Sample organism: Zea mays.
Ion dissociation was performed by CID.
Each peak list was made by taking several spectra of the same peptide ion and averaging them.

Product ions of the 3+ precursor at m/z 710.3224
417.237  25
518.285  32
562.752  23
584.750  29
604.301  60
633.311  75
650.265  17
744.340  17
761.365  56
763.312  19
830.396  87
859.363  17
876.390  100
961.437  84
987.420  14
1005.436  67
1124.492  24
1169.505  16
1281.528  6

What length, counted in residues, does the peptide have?
It contains 17 residues.

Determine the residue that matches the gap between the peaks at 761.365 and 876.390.
That is a gap of 115.025, so it matches aspartate (D) (residue mass 115.027).

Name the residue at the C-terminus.
Arginine, symbol R.

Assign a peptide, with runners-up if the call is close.
- KLTTC(+57.02)PEMYEDQDTLER	99%

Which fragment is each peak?
417.237: y3
518.285: y4
562.752: b9 2+
584.750: y9 2+
604.301: b5
633.311: y5
650.265: y10 2+
744.340: y6-NH3
761.365: y6
763.312: y12 2+
830.396: b7
859.363: y7-NH3
876.390: y7
961.437: b8
987.420: y8-H2O
1005.436: y8
1124.492: b9
1281.528: y10-H2O

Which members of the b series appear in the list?
b5, b7, b8 and b9.

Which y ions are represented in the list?
y3, y4, y5, y6, y7, y8, y9, y10 and y12.

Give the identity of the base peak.
It is y7 at m/z 876.390: the last 7 residues (DQDTLER), charge 1+.

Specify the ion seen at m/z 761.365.
mz=761.365; ion=y6; description=the last 6 residues (QDTLER), charge 1+